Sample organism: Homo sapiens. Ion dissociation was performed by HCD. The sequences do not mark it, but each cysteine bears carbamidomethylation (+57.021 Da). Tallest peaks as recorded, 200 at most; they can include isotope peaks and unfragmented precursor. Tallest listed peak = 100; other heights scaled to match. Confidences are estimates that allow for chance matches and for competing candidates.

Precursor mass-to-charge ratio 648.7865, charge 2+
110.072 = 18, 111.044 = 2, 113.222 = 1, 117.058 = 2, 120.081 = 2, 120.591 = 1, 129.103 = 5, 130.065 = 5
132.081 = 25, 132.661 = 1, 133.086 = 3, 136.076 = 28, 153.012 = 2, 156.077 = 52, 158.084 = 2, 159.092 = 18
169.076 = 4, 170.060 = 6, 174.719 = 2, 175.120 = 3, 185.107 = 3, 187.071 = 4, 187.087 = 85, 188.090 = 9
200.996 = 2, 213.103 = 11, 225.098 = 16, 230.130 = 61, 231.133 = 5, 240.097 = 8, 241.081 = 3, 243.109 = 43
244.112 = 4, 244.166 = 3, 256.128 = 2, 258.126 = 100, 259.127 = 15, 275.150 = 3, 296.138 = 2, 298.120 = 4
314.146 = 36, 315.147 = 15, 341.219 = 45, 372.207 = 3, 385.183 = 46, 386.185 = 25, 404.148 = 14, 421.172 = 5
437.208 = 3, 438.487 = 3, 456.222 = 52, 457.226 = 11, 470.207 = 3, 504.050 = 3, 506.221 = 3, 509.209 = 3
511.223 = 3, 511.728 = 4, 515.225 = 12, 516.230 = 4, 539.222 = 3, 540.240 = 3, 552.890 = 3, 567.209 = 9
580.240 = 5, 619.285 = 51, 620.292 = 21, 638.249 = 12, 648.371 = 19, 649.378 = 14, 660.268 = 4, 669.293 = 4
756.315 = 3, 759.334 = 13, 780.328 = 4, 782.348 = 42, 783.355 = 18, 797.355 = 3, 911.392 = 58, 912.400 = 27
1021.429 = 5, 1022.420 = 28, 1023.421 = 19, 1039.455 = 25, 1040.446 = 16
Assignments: 156.077 (y1+ +H), 243.109 (y2+ +S), 314.146 (y3+ +A), 385.183 (y4+ +A), 456.222 (y5+ +A), 619.285 (y6+ +Y), 782.348 (y7+ +Y), 911.392 (y8+ +E), 1039.455 (y9+ +Q), 258.126 (b2+ +AW), 515.225 (b4+ +QE), 225.098 (y2-H2O+), 296.138 (y3-H2O+), 1021.429 (y9-H2O+), 1022.420 (y9-NH3+), 511.223 (y9-H2O++), 230.130 (a2+), 315.147 (WQ internal), 421.172 (QEY internal), 110.072 (imm(H)), 136.076 (imm(Y)), 159.092 (imm(W)), 231.133 (a2+ 13C), 244.112 (y2+ 13C), 259.127 (b2+ 13C), 386.185 (y4+ 13C), 457.226 (y5+ 13C), 516.230 (b4+ 13C), 620.292 (y6+ 13C), 783.355 (y7+ 13C), 912.400 (y8+ 13C), 1023.421 (y9-NH3+ 13C)
First choice: AWQEYYAAASH
ID confidence: very high, 99%
Modifications: none
Calculated monoisotopic mass: 1295.5571 Da
Precursor mass error: +1.0 ppm
Stretches of unproven order: A1-W2